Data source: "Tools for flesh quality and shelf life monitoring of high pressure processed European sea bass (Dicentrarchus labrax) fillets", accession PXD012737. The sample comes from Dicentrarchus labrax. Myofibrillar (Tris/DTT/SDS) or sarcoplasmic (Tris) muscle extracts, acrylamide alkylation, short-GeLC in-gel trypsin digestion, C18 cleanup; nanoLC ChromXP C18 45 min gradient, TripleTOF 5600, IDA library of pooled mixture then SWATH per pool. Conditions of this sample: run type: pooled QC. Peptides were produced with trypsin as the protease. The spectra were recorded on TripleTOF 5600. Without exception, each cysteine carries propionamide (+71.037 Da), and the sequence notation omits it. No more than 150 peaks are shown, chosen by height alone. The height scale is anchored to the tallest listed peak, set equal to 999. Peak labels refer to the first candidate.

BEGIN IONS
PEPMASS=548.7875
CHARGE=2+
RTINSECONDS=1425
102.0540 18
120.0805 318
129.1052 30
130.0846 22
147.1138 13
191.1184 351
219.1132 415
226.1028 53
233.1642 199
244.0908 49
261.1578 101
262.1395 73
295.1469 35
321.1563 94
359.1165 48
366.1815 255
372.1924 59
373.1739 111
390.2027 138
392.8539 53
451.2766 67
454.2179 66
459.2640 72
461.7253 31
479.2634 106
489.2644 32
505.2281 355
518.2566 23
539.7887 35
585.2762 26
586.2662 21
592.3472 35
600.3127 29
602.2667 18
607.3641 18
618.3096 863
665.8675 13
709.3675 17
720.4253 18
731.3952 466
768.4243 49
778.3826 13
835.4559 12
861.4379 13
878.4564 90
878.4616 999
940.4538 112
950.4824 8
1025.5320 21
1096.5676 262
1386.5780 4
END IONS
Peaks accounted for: 147.1138 -> y1; 262.1395 -> y2; 390.2027 -> y3; 505.2281 -> y4; 618.3096 -> y5; 731.3952 -> y6; 878.4616 -> y7; 1025.5320 -> y8; 219.1132 -> b2; 366.1815 -> b3; 479.2634 -> b4; 592.3472 -> b5; 130.0846 -> y1-NH3; 372.1924 -> y3-H2O; 373.1739 -> y3-NH3; 861.4379 -> y7-NH3; 191.1184 -> a2; 539.7887 -> precursor-H2O++; 1096.5676 -> precursor; 233.1642 -> int FI-CO; 244.0908 -> int DQ; 261.1578 -> int FI; 295.1469 -> int FF; 120.0805 -> imm(F)
Call: AFFIIDQDK (near certain, 99%)
Modified residues: none
Elemental formula: C52H77N11O15
Monoisotopic mass: 1095.5601 Da
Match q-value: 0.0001
From protein: Parvalbumin (LOC127356073, A0A8C4DZQ1)
Taxon: Dicentrarchus labrax